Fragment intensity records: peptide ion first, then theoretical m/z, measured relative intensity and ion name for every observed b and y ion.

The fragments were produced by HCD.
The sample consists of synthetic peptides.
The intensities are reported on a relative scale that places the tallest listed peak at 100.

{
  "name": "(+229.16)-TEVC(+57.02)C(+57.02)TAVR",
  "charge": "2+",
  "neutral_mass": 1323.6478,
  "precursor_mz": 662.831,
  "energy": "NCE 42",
  "mass": [175.119, 274.187, 331.218, 345.224, 446.272, 460.260, 559.329, 606.303, 719.360, 766.333, 865.402, 879.390, 980.438, 994.444, 1051.475],
  "ab": [100, 7, 17, 11, 7, 50, 50, 9, 23, 10, 16, 11, 10, 10, 10],
  "assignment": ["y(1)", "y(2)", "b(1)", "y(3)", "y(4)", "b(2)", "b(3)", "y(5)", "b(4)", "y(6)", "y(7)", "b(5)", "b(6)", "y(8)", "b(7)"]
}

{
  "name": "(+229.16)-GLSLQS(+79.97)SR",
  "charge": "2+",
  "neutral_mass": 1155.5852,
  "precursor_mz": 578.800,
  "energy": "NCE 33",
  "mass": [175.119, 262.151, 287.192, 400.276, 487.308, 600.392, 728.450],
  "ab": [100, 99, 17, 30, 67, 70, 29],
  "assignment": ["y(1)", "y(2)", "b(1)", "b(2)", "b(3)", "b(4)", "b(5)"]
}

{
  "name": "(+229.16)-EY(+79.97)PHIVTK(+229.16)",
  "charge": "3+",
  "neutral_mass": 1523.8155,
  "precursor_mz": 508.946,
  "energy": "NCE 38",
  "mass": [359.213, 376.276, 413.771, 418.681, 475.223, 477.323, 524.757, 576.392, 602.242, 689.476, 699.295, 826.535, 836.354],
  "ab": [8, 22, 2, 100, 7, 56, 2, 65, 24, 23, 6, 2, 15],
  "assignment": ["b(1)", "y(1)", "y(5)++", "b(4)++", "b(5)++", "y(2)", "b(6)++", "y(3)", "b(2)", "y(4)", "b(3)", "y(5)", "b(4)"]
}

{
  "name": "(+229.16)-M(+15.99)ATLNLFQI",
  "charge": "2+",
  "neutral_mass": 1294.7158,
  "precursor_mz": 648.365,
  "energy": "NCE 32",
  "mass": [132.102, 260.160, 377.206, 407.229, 448.243, 549.290, 662.374, 776.417, 889.501, 1036.570],
  "ab": [5, 22, 4, 4, 5, 22, 21, 100, 73, 22],
  "assignment": ["y(1)", "y(2)", "b(1)", "y(3)", "b(2)", "b(3)", "b(4)", "b(5)", "b(6)", "b(7)"]
}

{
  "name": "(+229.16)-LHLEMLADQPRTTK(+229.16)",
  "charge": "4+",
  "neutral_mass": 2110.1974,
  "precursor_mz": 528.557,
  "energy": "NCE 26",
  "mass": [240.660, 297.202, 361.724, 376.276, 416.266, 427.244, 480.313, 483.786, 519.304, 537.809, 573.327, 576.818, 593.397, 629.869, 695.390, 722.440, 759.911, 853.480],
  "ab": [12, 18, 100, 6, 6, 47, 88, 12, 6, 29, 94, 12, 6, 76, 100, 12, 53, 6],
  "assignment": ["b(2)++", "b(3)++", "b(4)++", "y(1)", "y(5)++", "b(5)++", "b(2)", "b(6)++", "b(7)++", "y(7)++", "y(8)++", "b(8)++", "b(3)", "y(9)++", "y(10)++", "b(4)", "y(11)++", "b(5)"]
}

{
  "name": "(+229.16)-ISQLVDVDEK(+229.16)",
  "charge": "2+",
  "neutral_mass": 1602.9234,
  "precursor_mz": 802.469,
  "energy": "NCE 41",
  "mass": [343.254, 376.276, 430.286, 505.318, 558.345, 620.345, 671.429, 719.414, 770.497, 834.441, 885.524, 933.509, 984.593, 1046.593, 1099.620, 1228.662, 1261.684],
  "ab": [68, 47, 58, 76, 100, 25, 49, 29, 15, 20, 47, 12, 3, 5, 10, 2, 5],
  "assignment": ["b(1)", "y(1)", "b(2)", "y(2)", "b(3)", "y(3)", "b(4)", "y(4)", "b(5)", "y(5)", "b(6)", "y(6)", "b(7)", "y(7)", "b(8)", "b(9)", "y(9)"]
}

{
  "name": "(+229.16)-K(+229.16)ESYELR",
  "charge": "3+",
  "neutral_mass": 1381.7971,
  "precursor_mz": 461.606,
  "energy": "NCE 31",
  "mass": [175.119, 288.203, 294.218, 358.739, 402.255, 483.787, 548.308, 580.309, 604.850, 667.341, 796.384, 1095.609],
  "ab": [16, 43, 3, 6, 6, 16, 100, 3, 20, 7, 5, 2],
  "assignment": ["y(1)", "y(2)", "b(1)++", "b(2)++", "b(3)++", "b(4)++", "b(5)++", "y(4)", "b(6)++", "y(5)", "y(6)", "b(5)"]
}

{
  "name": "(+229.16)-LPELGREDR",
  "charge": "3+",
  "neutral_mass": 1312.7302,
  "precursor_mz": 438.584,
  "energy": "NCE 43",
  "mass": [175.119, 288.148, 290.146, 316.659, 343.254, 373.201, 419.188, 437.723, 440.307, 448.282, 486.249, 569.350],
  "ab": [54, 1, 21, 3, 100, 26, 9, 2, 4, 2, 32, 25],
  "assignment": ["y(1)", "y(4)++", "y(2)", "y(5)++", "b(1)", "y(6)++", "y(3)", "y(7)++", "b(2)", "b(6)++", "y(8)++", "b(3)"]
}

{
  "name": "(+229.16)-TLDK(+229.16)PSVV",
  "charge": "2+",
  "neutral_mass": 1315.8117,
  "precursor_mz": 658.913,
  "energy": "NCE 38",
  "mass": [217.155, 331.218, 401.239, 444.302, 458.797, 507.323, 550.839, 559.329, 600.374, 758.497, 873.524, 916.587, 986.608],
  "ab": [3, 32, 8, 15, 49, 7, 52, 100, 40, 49, 7, 3, 8],
  "assignment": ["y(2)", "b(1)", "y(4)", "b(2)", "b(4)++", "b(5)++", "b(6)++", "b(3)", "b(7)++", "y(5)", "y(6)", "b(4)", "y(7)"]
}

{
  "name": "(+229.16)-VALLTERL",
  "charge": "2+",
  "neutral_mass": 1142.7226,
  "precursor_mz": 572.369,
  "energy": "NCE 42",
  "mass": [132.102, 288.203, 329.239, 400.276, 417.246, 506.821, 513.360, 518.293, 626.444, 631.377, 727.492, 744.461, 815.499, 856.534],
  "ab": [7, 31, 47, 55, 6, 15, 100, 12, 56, 15, 23, 8, 34, 17],
  "assignment": ["y(1)", "y(2)", "b(1)", "b(2)", "y(3)", "b(7)++", "b(3)", "y(4)", "b(4)", "y(5)", "b(5)", "y(6)", "y(7)", "b(6)"]
}